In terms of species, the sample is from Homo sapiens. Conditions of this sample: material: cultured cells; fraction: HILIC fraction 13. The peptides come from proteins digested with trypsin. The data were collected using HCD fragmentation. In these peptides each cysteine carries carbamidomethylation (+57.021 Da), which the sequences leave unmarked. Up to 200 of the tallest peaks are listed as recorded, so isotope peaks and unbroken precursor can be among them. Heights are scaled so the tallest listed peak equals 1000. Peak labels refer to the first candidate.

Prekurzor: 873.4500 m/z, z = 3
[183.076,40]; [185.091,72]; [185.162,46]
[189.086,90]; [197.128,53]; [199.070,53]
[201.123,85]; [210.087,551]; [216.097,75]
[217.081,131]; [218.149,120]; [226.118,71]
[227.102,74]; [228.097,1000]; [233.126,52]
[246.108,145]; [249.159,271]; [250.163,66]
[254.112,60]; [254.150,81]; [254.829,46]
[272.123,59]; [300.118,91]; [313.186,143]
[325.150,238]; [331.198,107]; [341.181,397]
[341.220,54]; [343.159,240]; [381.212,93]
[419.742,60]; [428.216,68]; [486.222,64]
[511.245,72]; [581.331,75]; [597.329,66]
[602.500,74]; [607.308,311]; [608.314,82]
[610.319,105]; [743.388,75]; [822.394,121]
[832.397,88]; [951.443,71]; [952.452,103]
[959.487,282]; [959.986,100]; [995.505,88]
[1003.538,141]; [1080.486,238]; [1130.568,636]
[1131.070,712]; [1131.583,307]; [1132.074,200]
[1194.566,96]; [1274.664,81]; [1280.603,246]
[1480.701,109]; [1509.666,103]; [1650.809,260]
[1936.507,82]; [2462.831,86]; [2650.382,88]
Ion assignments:
| m/z | ion |
|---|---|
| 218.149 | y2 |
| 381.212 | y3 |
| 607.308 | y5 |
| 822.394 | y7 |
| 951.443 | y8 |
| 1080.486 | y9 |
| 1280.603 | y11 |
| 1650.809 | y14 |
| 959.487 | y17 2+ |
| 1130.568 | y21 2+ |
| 246.108 | b3 |
| 201.123 | y2-NH3 |
| 228.097 | b3-H2O |
| 341.181 | b4-H2O |
| 185.091 | int PS |
| 189.086 | int ES-CO |
| 199.070 | int ES-H2O |
| 216.097 | int TN |
| 217.081 | int ES |
| 227.102 | int PE |
| 254.112 | int PSS-H2O |
| 272.123 | int PSS |
| 343.159 | int PSSA |
| 608.314 | y5 isotope |
| 959.986 | y17 2+ isotope |
| 1131.070 | y21 2+ isotope |
Matches: {"ASSLPSSAPAVKLESLEETNPEYAK": "90%"}
Formula: C114H184N28O42
Precursor mass error: +6.1 ppm
Matched intensity: 58%
Source protein: Zinc finger protein 318 (ZNF318, Q5VUA4)
Precursor neutral mass: 2617.328 Da
Order not shown by the fragments: A1-S3, P5-A8, P9-V11, K12-E14, S15-L16, T19-N20, P21-E22, A24-K25